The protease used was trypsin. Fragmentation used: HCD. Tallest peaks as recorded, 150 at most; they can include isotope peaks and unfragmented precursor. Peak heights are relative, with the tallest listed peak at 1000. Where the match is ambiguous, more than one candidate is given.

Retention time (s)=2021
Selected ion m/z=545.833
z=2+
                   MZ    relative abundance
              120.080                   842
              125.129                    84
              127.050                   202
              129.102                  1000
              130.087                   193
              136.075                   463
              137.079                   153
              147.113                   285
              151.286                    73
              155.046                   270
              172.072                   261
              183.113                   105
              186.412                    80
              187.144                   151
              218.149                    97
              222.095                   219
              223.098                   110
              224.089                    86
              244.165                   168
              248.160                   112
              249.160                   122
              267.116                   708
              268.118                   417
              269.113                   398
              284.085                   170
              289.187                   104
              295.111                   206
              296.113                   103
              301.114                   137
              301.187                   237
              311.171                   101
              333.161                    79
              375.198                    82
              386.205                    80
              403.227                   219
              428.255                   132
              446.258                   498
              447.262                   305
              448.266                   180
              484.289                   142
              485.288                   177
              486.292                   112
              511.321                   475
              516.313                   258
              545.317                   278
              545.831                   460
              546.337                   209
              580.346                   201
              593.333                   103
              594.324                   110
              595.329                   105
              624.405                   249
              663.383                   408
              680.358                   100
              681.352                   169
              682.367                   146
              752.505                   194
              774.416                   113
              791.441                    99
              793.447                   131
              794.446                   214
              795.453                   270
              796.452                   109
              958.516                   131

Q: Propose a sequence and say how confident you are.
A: [-17.0265]-QNIKLPLGPK (prob. 0.99)

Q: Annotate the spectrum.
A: 129.102 is y1-H2O; 130.087 is y1-NH3; 147.113 is y1; 244.165 is y2; 301.187 is y3; 311.171 is a3; 511.321 is y5; 545.831 is precursor(2+); 546.337 is precursor(2+)+i; 580.346 is b5; 624.405 is y6; 752.505 is y7
Apparently also in the isolation window: M[+15.9949]FLSFPTTK/2 at m/z 544.28, with 248.160 is y2; 295.111 is b2; 446.258 is y4; 593.333 is y5; 680.358 is y6; 793.447 is y7